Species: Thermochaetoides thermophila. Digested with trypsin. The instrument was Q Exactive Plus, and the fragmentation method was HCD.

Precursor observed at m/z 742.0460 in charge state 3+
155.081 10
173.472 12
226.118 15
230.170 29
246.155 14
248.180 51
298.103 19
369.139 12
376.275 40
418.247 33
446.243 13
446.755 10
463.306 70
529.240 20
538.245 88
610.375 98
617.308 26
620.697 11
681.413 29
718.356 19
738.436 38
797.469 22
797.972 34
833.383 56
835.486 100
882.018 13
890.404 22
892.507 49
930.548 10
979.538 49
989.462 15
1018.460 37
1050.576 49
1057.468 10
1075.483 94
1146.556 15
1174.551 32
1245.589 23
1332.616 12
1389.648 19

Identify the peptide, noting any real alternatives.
{"[TMT6plex]-TN[Deamidated]GNTDGQGVASGPGAFSK[TMT6plex]": "95%"}

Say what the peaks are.
155.081,GP internal
226.118,PGA internal
230.170,intact tag
376.275,y(1)
418.247,y(6)++
446.243,b(2)
446.755,y(7)++
463.306,y(2)
610.375,y(3)
617.308,b(4)
681.413,y(4)
718.356,b(5)
738.436,y(5)
833.383,b(6)
835.486,y(6)
890.404,b(7)
892.507,y(7)
979.538,y(8)
1018.460,b(8)
1050.576,y(9)
1057.468,b(9)-H2O
1075.483,b(9)
1146.556,a(10)
1174.551,b(10)
1245.589,b(11)
1332.616,b(12)
1389.648,b(13)

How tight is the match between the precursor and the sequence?
Error -0.5 ppm vs. calculated m/z 742.0464.

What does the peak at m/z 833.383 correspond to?
m/z 833.383 is b(6): the first 6 residues (TNGNTD), charge 1+.